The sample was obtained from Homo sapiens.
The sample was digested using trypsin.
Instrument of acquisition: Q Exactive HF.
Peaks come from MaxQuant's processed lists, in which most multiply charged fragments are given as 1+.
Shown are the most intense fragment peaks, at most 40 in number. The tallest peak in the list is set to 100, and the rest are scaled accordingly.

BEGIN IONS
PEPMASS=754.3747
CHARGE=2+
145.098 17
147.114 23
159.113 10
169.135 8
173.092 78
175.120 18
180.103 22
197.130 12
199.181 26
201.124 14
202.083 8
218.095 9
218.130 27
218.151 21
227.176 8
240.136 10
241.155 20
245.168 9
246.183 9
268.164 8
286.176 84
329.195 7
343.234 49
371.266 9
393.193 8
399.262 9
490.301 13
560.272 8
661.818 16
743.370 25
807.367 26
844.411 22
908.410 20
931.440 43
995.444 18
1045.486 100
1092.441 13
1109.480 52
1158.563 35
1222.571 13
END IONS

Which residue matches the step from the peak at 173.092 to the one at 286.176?
A gap of 113.084 fits leucine or isoleucine (L/I), residue mass 113.084.

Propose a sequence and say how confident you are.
{"TALINSTGEEVAM(ox)R": "near certain"}

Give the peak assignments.
145.098 is a2 | 173.092 is b2 | 175.120 is y1 | 268.164 is b3-H2O | 286.176 is b3 | 329.195 is y3-CH4SO | 371.266 is a4 | 393.193 is y3 | 399.262 is b4 | 743.370 is y7-CH4SO | 807.367 is y7 | 844.411 is y8-CH4SO | 908.410 is y8 | 995.444 is y9 | 1045.486 is y10-CH4SO | 1092.441 is y10-NH3 | 1109.480 is y10 | 1222.571 is y11

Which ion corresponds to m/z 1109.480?
The annotation at m/z 1109.480 is y10, which stands for the last 10 residues (NSTGEEVAMR), charge 1+.

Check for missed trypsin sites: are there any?
None were missed.

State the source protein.
Prelamin-A/C (LMNA, P02545), residues 528 to 541.